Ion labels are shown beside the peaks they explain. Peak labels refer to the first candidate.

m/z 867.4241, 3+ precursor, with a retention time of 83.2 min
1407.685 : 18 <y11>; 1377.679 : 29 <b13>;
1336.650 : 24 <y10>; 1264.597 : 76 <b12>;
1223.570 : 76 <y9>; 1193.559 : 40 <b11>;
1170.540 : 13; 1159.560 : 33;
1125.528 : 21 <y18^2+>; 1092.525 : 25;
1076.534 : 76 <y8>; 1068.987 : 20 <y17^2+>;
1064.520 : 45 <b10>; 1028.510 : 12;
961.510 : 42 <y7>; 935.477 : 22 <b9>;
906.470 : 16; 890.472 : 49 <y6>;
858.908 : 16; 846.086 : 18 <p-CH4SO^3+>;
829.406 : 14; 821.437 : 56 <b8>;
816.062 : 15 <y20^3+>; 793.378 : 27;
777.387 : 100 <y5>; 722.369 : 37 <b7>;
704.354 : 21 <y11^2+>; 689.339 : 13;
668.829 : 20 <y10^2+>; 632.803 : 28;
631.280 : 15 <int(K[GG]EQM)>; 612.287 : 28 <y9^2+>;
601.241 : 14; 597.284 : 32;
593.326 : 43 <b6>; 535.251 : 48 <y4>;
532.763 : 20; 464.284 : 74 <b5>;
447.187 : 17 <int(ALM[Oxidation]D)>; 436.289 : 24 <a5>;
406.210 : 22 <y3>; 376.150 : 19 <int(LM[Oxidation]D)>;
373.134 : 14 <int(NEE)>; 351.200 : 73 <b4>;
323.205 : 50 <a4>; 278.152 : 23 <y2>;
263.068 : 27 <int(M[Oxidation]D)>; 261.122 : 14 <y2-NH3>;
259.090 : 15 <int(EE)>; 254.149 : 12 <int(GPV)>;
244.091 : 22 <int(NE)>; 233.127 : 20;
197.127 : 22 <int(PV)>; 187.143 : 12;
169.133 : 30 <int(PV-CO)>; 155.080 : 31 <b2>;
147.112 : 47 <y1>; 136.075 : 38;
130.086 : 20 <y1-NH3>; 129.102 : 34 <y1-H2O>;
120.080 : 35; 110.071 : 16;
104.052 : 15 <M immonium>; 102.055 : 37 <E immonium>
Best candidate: PGPVIEEVNEEALM[Oxidation]DAIK[GG]EQMK
Probability correct: 99%
Lower-ranked matches: n/a
Modifications: oxidation on M14 and a diglycine remnant of ubiquitin on K18
Molecular formula: C110H182N28O40S2
Calculated monoisotopic mass: 2599.2510 Da
Precursor mass error: -0.2 ppm
Share of listed intensity explained: 80%
Bond coverage: 19 of 21
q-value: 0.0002
Species: Arabidopsis thaliana

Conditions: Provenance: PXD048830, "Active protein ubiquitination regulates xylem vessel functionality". Taxonomy: Arabidopsis thaliana. Sample details: material: seedling; treatment: dexamethasone (DEX); dose: 10 uM; time: 6 h; medium: Murashige and Skoog medium; extract: ubiquitin remnant (K-ε-GG) peptide immunoprecipitation. Proteins were proteolysed with trypsin. MS/MS on Q Exactive Plus, fragmentation by HCD.